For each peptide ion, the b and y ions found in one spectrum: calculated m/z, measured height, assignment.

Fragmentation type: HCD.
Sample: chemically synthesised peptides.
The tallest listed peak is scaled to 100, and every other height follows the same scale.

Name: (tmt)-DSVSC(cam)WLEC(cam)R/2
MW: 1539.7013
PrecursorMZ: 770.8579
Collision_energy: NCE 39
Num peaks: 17
175.119 46 y1
335.150 100 y2
345.197 54 b1
432.229 42 b2
464.192 10 y3
531.298 34 b3
577.276 8 y4
618.330 30 b4
763.356 11 y5
778.360 59 b5
923.386 7 y6
964.440 27 b6
1010.418 17 y7
1077.524 12 b7
1109.487 7 y8
1196.519 28 y9
1206.566 9 b8

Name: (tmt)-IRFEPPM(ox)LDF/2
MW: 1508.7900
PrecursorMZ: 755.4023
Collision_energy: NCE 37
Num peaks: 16
166.086 18 y1
281.113 23 y2
343.254 7 b1
436.763 98 b5²⁺
485.290 98 b6²⁺
499.355 16 b2
558.807 62 b7²⁺
615.349 7 b8²⁺
638.285 5 y5
646.424 11 b3
672.863 34 b9²⁺
735.338 14 y6
775.466 100 b4
872.519 12 b5
969.572 4 b6
1116.607 9 b7

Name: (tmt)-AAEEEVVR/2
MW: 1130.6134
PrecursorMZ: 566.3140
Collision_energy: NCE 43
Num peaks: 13
175.119 100 y1
274.187 9 y2
301.207 22 b1
372.244 18 b2
373.256 29 y3
501.287 31 b3
502.298 25 y4
630.330 47 b4
631.341 27 y5
759.372 93 b5
760.384 30 y6
831.421 16 y7
858.441 27 b6

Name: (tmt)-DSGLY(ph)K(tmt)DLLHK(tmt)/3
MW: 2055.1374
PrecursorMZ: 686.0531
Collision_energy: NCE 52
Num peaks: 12
257.171 5 y2²⁺
345.197 71 b1
376.276 100 y1
432.229 23 b2
489.251 46 b3
513.335 55 y2
602.335 33 b4
626.419 11 y3
659.328 8 b7²⁺
739.503 6 y4
845.364 7 b5
854.530 3 y5